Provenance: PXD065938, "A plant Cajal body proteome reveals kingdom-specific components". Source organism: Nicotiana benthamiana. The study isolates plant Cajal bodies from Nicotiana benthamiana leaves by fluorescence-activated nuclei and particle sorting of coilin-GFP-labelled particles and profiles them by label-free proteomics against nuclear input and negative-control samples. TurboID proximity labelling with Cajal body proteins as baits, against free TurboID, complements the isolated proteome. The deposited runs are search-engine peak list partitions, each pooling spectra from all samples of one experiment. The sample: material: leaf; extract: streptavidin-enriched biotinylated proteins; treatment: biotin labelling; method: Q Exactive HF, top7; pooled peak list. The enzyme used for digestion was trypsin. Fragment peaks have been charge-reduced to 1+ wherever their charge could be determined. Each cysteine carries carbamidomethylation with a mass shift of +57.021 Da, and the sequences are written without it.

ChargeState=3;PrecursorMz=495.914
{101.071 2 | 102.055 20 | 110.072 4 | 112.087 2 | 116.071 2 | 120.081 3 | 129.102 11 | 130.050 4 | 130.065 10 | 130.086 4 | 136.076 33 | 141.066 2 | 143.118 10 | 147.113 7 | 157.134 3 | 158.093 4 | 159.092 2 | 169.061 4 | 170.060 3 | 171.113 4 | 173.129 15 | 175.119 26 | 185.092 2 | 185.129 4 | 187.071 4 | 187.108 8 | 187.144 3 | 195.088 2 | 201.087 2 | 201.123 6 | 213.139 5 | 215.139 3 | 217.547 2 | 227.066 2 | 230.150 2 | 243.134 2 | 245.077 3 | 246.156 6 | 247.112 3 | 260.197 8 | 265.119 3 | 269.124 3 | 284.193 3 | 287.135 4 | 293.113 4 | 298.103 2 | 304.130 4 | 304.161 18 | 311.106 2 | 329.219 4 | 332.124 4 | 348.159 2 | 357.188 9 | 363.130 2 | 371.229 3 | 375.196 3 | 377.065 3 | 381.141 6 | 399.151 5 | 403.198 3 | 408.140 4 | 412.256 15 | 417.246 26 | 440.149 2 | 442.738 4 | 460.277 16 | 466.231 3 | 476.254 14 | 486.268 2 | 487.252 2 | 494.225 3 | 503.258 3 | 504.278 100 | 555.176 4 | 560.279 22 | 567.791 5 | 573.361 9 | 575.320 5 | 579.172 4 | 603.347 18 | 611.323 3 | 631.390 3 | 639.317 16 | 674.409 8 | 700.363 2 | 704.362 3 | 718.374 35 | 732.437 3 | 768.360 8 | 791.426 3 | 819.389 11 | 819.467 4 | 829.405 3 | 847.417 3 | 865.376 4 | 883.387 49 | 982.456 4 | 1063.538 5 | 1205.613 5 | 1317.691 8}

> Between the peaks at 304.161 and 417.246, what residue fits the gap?
Here the gap is 113.085, a match for leucine or isoleucine (L/I) with its residue mass of 113.084.

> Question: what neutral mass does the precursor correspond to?
1484.720 Da, i.e. (m/z − 1.00728) × 3.

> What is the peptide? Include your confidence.
- KTVM[Oxidation]YEDVSLER (firm)

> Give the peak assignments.
y1+ (175.119); y2+ (304.161); y3+ (417.246); y4+ (504.278); y5+ (603.347); y6+ (718.374); y7+ (847.417); b2+ (230.150); b3+ (329.219); b4+ (476.254); b5+ (639.317); b6+ (768.360); b7+ (883.387); b8+ (982.456); y1-NH3+ (158.093); y2-NH3+ (287.135); y4-H2O+ (486.268); y4-NH3+ (487.252); y6-H2O+ (700.363); y7-H2O+ (829.405); b4-CH4SO+ (412.256); b5-CH4SO+ (575.320); b6-CH4SO+ (704.362); b7-CH4SO+ (819.389); b7-H2O+ (865.376); a5+ (611.323); int TV-CO (173.129); int VS (187.108); int TV (201.123); int LE-CO (215.139); int ED-H2O (227.066); int LE (243.134); int ED (245.077); int VM[Oxidation] (247.112); int YE-CO (265.119); int YE (293.113); int M[Oxidation]Y (311.106); int TVM[Oxidation] (348.159); int YED (408.140); int M[Oxidation]YE (440.149); int M[Oxidation]YED (555.176); imm E (102.055); imm R-NH3 (112.087); imm Y (136.076)